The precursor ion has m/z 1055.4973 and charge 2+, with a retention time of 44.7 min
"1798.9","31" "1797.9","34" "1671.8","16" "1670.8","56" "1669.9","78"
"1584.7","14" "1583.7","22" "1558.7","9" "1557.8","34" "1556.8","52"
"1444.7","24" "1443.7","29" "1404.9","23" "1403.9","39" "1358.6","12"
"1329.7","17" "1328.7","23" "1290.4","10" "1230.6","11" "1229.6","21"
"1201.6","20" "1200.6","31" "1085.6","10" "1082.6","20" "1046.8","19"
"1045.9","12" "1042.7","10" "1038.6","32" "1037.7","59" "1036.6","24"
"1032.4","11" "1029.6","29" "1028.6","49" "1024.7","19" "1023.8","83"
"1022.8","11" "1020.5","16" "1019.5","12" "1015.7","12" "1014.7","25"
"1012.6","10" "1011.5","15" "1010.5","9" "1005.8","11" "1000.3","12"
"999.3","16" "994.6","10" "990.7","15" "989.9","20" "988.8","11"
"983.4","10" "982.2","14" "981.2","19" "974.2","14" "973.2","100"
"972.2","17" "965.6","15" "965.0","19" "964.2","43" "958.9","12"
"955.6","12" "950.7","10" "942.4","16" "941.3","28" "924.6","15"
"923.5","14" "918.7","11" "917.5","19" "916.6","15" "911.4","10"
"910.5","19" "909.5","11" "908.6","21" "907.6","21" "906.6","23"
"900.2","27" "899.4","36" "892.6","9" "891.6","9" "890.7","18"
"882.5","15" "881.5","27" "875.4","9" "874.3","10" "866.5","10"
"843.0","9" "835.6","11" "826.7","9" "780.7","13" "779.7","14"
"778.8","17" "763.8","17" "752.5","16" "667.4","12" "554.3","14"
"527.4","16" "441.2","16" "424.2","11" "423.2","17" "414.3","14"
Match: IYHLPQEFGDQDILQM[+15.9949]F (prob. 50%); else IYHLPQEFGDQDLLQM[+15.9949]F (prob. 50%)
The sequence fits with Ile and with Leu.
Peak annotations under the best match: 414.3 is b3 | 423.2 is y3-H2O | 441.2 is y3 | 527.4 is b4 | 554.3 is y4 | 667.4 is y5 | 752.5 is b6 | 881.5 is b7 | 882.5 is b7 13C | 899.4 is b15 2+ | 910.5 is y7 | 911.4 is y7 13C | 917.5 is y15 2+ | 973.2 is b16 2+ | 1010.5 is b8-H2O | 1028.6 is b8 | 1029.6 is b8 13C | 1046.8 is prec-H2O 2+ | 1082.6 is y9 | 1085.6 is b9 | 1200.6 is b10 | 1201.6 is b10 13C | 1229.6 is y10 | 1230.6 is y10 13C | 1328.7 is b11 | 1329.7 is b11 13C | 1358.6 is y11 | 1443.7 is b12 | 1444.7 is b12 13C | 1556.8 is b13 | 1557.8 is b13 13C | 1583.7 is y13 | 1584.7 is y13 13C | 1669.9 is b14 | 1670.8 is b14 13C | 1797.9 is b15 | 1798.9 is b15 13C

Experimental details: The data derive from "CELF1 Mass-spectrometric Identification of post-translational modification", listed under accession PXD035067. The material is from Homo sapiens. GFP-trap immunoprecipitation of GFP-CELF1, SDS-PAGE gel excision (50-120 kDa), trypsin or chymotrypsin digestion; nano-LC C18 45 min gradient, Orbitrap Fusion Lumos DDA top 30, CID ion trap MS/MS; Mascot search with phospho and GlyGly modifications. Sample conditions: strain: MCF-10A; material: cells, GFP-CELF1 immunoprecipitate gel band; genotype: overexpression of GFP-tagged wild-type CELF1; extract: chymotrypsin digest. The sample was digested using chymotrypsin. The peptide ions were fragmented by CID; the mass spectrometer was Orbitrap Fusion Lumos. Expect fragment mass errors of up to 0.5 m/z.